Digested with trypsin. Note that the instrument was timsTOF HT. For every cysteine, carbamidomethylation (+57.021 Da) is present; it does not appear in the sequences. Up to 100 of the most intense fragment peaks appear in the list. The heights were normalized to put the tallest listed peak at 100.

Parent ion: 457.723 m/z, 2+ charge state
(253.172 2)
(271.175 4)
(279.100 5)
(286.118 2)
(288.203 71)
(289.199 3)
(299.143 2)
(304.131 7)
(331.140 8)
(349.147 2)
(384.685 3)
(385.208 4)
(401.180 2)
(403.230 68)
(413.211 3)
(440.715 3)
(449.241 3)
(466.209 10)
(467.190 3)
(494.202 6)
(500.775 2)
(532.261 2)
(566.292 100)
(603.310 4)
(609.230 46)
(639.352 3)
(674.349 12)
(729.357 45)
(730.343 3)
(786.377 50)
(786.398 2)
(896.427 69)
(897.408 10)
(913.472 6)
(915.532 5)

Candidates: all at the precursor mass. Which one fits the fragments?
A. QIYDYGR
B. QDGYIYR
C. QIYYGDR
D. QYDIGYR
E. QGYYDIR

E, QGYYDIR.

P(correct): 99%
Annotation:
y2: 288.203
y3: 403.230
y4: 566.292
y5: 729.357
y6: 786.377
b3: 349.147
y2-17: 271.175
y6-18(2+): 384.685
b3-18: 331.140
b4-18: 494.202
b5-18: 609.230
internal-YD: 279.100